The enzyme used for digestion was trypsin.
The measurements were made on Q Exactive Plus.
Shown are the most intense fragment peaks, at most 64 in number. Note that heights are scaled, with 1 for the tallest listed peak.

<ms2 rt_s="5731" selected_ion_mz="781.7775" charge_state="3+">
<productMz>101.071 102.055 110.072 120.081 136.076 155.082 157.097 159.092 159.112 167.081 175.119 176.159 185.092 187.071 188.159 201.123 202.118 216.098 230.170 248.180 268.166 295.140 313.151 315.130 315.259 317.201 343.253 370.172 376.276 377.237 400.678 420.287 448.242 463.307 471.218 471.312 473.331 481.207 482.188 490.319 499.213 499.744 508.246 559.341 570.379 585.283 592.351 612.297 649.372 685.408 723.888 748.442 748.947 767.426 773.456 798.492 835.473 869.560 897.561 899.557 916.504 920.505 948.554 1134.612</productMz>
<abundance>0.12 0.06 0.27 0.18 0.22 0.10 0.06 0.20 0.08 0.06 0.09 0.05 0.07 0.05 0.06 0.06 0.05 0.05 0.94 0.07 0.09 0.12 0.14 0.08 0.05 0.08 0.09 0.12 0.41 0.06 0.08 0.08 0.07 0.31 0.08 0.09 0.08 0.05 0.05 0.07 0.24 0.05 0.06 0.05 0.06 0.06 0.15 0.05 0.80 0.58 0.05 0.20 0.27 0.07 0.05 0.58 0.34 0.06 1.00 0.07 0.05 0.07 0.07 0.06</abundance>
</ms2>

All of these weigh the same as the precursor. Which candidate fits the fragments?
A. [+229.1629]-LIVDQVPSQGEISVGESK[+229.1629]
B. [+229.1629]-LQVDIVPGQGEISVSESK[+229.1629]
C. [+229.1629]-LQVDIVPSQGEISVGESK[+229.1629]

C

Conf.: near certain
Ions assigned: 101.071 (imm Q) | 102.055 (imm E) | 157.097 (internal-VG) | 167.081 (internal-PS-H2O) | 185.092 (internal-PS) | 187.071 (internal-GE) | 201.123 (internal-IS) | 216.098 (internal-SQ) | 230.170 (intact tag) | 295.140 (internal-PSQ-H2O) | 313.151 (internal-PSQ) | 315.130 (internal-QGE) | 315.259 (a1) | 343.253 (b1) | 370.172 (internal-PSQG) | 376.276 (y1) | 463.307 (y2) | 471.312 (b2) | 499.213 (internal-PSQGE) | 570.379 (b3) | 592.351 (y3) | 612.297 (internal-PSQGEI) | 649.372 (y4) | 685.408 (b4) | 723.888 (y12^2) | 748.442 (y5) | 798.492 (b5) | 835.473 (y6) | 869.560 (a6) | 897.561 (b6) | 948.554 (y7) | 1134.612 (y9)